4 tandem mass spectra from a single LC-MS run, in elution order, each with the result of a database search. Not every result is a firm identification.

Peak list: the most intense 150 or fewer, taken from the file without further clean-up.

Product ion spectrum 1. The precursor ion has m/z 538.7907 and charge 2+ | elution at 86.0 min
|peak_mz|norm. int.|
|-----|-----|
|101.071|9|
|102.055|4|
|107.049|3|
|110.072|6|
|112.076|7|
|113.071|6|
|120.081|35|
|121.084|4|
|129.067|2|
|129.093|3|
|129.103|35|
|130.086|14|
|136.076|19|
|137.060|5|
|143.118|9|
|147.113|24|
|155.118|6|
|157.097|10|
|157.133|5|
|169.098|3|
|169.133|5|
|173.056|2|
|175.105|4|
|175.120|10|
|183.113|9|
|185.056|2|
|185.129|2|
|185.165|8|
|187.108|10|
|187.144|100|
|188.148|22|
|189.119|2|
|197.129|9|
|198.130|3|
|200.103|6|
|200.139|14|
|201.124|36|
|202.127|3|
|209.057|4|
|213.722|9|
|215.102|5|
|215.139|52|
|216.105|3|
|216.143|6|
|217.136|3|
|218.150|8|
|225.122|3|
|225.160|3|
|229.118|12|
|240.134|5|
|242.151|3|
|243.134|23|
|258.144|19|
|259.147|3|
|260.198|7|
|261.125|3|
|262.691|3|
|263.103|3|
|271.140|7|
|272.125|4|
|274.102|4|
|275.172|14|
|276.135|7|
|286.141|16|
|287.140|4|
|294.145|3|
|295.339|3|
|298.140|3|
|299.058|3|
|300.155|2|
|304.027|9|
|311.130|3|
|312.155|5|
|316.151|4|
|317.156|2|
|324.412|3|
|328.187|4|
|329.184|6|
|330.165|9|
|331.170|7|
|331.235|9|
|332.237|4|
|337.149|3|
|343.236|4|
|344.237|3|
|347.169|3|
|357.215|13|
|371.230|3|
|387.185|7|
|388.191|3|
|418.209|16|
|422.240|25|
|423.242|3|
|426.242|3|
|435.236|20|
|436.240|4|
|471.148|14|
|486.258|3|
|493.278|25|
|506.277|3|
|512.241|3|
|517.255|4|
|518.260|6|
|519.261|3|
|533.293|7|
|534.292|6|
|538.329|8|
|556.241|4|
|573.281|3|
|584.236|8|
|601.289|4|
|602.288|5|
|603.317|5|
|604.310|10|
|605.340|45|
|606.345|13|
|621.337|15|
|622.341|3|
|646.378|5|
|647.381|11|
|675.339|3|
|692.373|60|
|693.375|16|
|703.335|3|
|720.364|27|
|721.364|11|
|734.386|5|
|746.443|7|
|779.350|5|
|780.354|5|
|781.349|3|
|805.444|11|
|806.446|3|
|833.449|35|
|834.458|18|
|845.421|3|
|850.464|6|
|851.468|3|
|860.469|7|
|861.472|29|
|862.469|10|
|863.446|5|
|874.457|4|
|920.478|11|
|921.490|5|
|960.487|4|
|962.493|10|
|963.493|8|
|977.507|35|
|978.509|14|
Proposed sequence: VGN[Deamidated]LAQAFGAK
Posterior probability: 99%
What each peak is: 101.071: Imm-Q, 120.081: Imm-F, 121.084: Imm-F isotope, 129.103: a2, 130.086: y1-17, 147.113: y1, 157.097: b2, 200.139: y2-18, 201.124: y2-17, 202.127: y2-17 isotope, 218.150: y2, 258.144: y3-17, 259.147: y3-17 isotope, 271.140: internal-AQA, 272.125: b3, 275.172: y3, 276.135: internal-AFG, 286.141: internal-GN[Deamidated]L, 300.155: internal-N[Deamidated]LA, 347.169: internal-QAF, 418.209: internal-AQAF, 422.240: y4, 423.242: y4 isotope, 493.278: y5, 604.310: y6-17, 621.337: y6, 622.341: y6 isotope, 692.373: y7, 693.375: y7 isotope, 920.478: y9, 960.487: y10-17, 977.507: y10, 978.509: y10 isotope

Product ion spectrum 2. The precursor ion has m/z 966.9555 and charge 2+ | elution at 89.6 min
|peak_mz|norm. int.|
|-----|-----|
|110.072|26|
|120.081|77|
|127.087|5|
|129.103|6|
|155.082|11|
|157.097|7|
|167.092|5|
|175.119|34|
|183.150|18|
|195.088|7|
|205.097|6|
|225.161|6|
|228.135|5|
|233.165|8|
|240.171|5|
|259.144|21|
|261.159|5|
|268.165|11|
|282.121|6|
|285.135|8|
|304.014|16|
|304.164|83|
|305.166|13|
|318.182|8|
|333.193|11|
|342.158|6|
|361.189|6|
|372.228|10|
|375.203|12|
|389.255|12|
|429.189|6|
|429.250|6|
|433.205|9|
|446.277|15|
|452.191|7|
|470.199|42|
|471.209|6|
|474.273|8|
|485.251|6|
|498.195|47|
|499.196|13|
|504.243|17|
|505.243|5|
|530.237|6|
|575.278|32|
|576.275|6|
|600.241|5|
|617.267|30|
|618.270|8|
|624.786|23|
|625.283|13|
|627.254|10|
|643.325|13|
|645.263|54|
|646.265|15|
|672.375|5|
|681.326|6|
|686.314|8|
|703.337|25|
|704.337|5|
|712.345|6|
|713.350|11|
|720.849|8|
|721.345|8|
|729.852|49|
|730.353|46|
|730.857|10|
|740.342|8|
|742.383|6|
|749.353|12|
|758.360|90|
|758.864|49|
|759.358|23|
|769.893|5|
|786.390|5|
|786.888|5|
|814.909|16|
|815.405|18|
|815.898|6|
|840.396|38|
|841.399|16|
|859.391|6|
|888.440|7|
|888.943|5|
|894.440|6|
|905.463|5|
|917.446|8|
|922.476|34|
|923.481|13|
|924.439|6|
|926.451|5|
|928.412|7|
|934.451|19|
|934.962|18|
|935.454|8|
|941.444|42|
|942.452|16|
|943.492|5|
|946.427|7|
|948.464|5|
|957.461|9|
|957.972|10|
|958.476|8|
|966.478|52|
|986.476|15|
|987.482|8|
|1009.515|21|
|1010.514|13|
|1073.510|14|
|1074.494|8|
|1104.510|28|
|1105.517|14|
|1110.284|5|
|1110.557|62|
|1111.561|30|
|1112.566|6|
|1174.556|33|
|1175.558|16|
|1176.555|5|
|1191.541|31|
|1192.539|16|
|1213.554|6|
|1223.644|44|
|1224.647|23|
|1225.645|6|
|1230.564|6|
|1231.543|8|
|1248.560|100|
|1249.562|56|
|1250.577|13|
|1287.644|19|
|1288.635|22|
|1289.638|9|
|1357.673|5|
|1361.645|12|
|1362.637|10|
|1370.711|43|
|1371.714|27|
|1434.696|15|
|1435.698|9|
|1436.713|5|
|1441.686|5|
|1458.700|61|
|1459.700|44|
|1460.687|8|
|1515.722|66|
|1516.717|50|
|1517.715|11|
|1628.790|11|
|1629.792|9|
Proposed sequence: DTSGHFITSPM[Oxidation]VGTFYR via the M+1 peak
Posterior probability: 99%
What each peak is: 110.072: Imm-H, 120.081: Imm-F, 175.119: y1, 282.121: internal-SGH, 342.158: internal-GHF, 429.189: internal-SGHF, 470.199: a5, 485.251: y3, 498.195: b5, 499.196: b5 isotope, 617.267: a6, 618.270: a6 isotope, 627.254: b6-18, 643.325: y5, 645.263: b6, 646.265: b6 isotope, 740.342: b7-18, 742.383: y6, 786.390: y13(2+), 786.888: y13(2+) isotope, 859.391: b8, 922.476: y8-64, 923.481: y8-64 isotope, 928.412: b9-18, 934.451: precursor-64(2+), 946.427: b9, 986.476: y8, 987.482: y8 isotope, 1009.515: y9-64, 1010.514: y9-64 isotope, 1073.510: y9, 1110.557: y10-64, 1111.561: y10-64 isotope, 1112.566: y10-64 2nd isotope, 1174.556: y10, 1175.558: y10 isotope, 1176.555: y10 2nd isotope, 1223.644: y11-64, 1224.647: y11-64 isotope, 1225.645: y11-64 2nd isotope, 1287.644: y11, 1370.711: y12-64, 1371.714: y12-64 isotope, 1628.790: y14, 1629.792: y14 isotope

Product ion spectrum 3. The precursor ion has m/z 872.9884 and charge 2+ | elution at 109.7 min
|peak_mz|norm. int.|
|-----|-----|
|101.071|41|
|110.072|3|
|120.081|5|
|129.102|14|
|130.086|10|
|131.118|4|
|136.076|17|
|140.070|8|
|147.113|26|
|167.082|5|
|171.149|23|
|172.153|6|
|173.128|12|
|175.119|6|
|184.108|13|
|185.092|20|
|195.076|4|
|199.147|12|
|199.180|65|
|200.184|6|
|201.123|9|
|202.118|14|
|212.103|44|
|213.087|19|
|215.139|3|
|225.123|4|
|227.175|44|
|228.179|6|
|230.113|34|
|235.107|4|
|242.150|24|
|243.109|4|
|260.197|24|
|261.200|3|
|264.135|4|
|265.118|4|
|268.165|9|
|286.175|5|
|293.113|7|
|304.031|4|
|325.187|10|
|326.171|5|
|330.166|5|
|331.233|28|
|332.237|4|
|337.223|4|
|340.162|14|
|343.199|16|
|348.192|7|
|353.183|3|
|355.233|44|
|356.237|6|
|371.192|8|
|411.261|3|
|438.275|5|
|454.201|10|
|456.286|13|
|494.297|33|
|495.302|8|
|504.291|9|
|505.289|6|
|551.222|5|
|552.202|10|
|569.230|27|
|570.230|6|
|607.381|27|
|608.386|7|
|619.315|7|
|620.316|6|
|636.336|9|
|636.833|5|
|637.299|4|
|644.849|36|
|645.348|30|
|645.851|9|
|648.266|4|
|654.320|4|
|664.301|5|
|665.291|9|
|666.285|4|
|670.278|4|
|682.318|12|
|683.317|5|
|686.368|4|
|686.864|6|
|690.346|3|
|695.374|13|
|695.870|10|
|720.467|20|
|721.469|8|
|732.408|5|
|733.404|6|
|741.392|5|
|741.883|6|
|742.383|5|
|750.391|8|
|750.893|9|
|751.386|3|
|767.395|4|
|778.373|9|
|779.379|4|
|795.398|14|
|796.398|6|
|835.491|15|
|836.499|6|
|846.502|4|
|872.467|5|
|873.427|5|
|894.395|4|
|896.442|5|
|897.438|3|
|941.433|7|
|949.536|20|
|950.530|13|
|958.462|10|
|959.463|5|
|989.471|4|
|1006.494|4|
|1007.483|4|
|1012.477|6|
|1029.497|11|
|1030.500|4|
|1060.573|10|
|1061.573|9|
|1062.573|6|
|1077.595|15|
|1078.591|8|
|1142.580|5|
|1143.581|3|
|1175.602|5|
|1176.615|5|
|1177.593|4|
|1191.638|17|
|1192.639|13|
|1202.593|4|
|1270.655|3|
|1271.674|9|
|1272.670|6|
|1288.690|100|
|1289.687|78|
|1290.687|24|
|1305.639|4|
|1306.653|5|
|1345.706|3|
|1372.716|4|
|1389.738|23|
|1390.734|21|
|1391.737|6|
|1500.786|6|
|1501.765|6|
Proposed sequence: ILQTPNQNDILYALK via the M+1 peak
Posterior probability: 99%
What each peak is: 101.071: Imm-Q, 129.102: y1-18, 130.086: y1-17, 136.076: Imm-Y, 147.113: y1, 184.108: internal-PN-28, 199.180: a2, 200.184: a2 isotope, 202.118: internal-QT-28, 212.103: internal-PN, 227.175: b2, 228.179: b2 isotope, 230.113: internal-QT, 235.107: internal-YA, 242.150: internal-LQ, 243.109: internal-NQ, 260.197: y2, 261.200: y2 isotope, 325.187: internal-LQT-18, 331.233: y3, 332.237: y3 isotope, 337.223: b3-18, 340.162: internal-PNQ, 343.199: internal-LQT, 348.192: internal-LYA, 355.233: b3, 356.237: b3 isotope, 438.275: b4-18, 456.286: b4, 494.297: y4, 495.302: y4 isotope, 569.230: internal-PNQND, 570.230: internal-PNQND isotope, 607.381: y5, 608.386: y5 isotope, 636.336: y11-17(2+), 636.833: y11-17(2+) isotope, 644.849: y11(2+), 645.348: y11(2+) isotope, 645.851: y11(2+) 2nd isotope, 682.318: internal-PNQNDI, 683.317: internal-PNQNDI isotope, 686.368: y12-18(2+), 686.864: y12-17(2+), 695.374: y12(2+), 695.870: y12(2+) isotope, 720.467: y6, 721.469: y6 isotope, 750.391: y13-18(2+), 750.893: y13-17(2+), 835.491: y7, 836.499: y7 isotope, 949.536: y8, 1006.494: b9-18, 1007.483: b9-17, 1060.573: y9-17, 1061.573: y9-17 isotope, 1062.573: y9-17 2nd isotope, 1077.595: y9, 1078.591: y9 isotope, 1191.638: y10, 1192.639: y10 isotope, 1271.674: y11-17, 1272.670: y11-17 isotope, 1288.690: y11, 1289.687: y11 isotope, 1290.687: y11 2nd isotope, 1372.716: y12-17, 1389.738: y12, 1390.734: y12 isotope, 1391.737: y12 2nd isotope

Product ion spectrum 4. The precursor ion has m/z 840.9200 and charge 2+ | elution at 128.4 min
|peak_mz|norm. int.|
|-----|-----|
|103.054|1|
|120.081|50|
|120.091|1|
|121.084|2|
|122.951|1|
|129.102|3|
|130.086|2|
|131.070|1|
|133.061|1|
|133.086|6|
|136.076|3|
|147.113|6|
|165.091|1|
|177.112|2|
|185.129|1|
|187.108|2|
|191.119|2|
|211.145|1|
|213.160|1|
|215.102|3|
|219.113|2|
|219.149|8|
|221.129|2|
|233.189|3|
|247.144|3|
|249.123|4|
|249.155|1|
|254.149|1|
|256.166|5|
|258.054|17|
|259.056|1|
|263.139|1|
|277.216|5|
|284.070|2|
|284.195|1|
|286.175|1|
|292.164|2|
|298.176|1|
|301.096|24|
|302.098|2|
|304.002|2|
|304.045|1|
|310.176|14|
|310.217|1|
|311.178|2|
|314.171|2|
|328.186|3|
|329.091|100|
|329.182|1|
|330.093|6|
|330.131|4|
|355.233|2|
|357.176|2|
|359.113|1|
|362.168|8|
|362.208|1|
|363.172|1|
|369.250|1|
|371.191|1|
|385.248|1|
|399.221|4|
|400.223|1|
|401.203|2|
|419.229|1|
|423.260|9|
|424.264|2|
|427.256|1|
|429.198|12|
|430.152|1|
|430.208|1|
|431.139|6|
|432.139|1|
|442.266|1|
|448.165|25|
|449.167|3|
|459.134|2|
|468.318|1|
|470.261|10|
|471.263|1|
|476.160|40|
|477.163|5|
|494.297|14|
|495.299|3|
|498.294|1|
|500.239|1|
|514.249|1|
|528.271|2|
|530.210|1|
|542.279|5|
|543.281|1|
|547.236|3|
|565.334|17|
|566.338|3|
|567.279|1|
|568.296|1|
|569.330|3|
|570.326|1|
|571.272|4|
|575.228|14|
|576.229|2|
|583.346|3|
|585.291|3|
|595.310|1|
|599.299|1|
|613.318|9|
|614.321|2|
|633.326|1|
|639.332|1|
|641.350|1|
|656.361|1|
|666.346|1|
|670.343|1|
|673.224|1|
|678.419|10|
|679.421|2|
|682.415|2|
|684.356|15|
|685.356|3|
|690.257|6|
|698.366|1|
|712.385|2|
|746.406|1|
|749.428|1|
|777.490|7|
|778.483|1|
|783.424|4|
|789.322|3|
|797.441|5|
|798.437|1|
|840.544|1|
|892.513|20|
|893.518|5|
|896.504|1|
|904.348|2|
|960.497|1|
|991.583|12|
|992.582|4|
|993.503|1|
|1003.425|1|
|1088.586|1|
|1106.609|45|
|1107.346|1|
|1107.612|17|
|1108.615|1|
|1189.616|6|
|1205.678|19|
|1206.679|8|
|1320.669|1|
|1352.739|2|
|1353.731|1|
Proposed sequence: C[Carbamidomethyl]N[Ammonia-loss]AFVDVDVIAALYK
Posterior probability: 75%
Lower-ranked matches: anything else (prob. 25%)
What each peak is: 120.081: Imm-F, 121.084: Imm-F isotope, 129.102: y1-18, 130.086: y1-17, 136.076: Imm-Y, 147.113: y1, 185.129: internal-IA, 187.108: internal-VD-28, 191.119: internal-AF-28, 213.160: internal-VI, 215.102: internal-VD, 219.113: internal-AF, 219.149: internal-FV-28, 247.144: internal-FV, 256.166: internal-IAA, 258.054: b2, 259.056: b2 isotope, 284.195: internal-VIA, 292.164: y2-18, 301.096: a3, 302.098: a3 isotope, 310.176: y2, 311.178: y2 isotope, 314.171: internal-VDV, 328.186: internal-DVI, 329.091: b3, 330.093: b3 isotope, 330.131: internal-DVD, 355.233: internal-VIAA, 362.168: internal-FVD, 363.172: internal-FVD isotope, 369.250: internal-IAAL, 399.221: internal-DVIA, 400.223: internal-DVIA isotope, 419.229: internal-AALY, 423.260: y3, 424.264: y3 isotope, 427.256: internal-VDVI, 429.198: internal-VDVD, 448.165: a4, 449.167: a4 isotope, 459.134: b4-17, 476.160: b4, 477.163: b4 isotope, 494.297: y4, 495.299: y4 isotope, 547.236: a5, 565.334: y5, 566.338: y5 isotope, 575.228: b5, 576.229: b5 isotope, 673.224: b6-17, 678.419: y6, 679.421: y6 isotope, 690.257: b6, 777.490: y7, 789.322: b7, 892.513: y8, 893.518: y8 isotope, 904.348: b8, 991.583: y9, 992.582: y9 isotope, 1003.425: b9, 1106.609: y10, 1107.612: y10 isotope, 1108.615: y10 2nd isotope, 1205.678: y11, 1206.679: y11 isotope, 1352.739: y12, 1353.731: y12 isotope

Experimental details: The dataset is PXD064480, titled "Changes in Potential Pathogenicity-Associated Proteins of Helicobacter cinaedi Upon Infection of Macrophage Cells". Sample: Helicobacter cinaedi CCUG 18818 = ATCC BAA-847. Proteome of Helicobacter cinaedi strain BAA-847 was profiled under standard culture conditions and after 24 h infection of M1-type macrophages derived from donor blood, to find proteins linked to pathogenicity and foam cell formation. Sample details: strain: ATCC BAA-847. Protease: trypsin. Run on Q Exactive HF.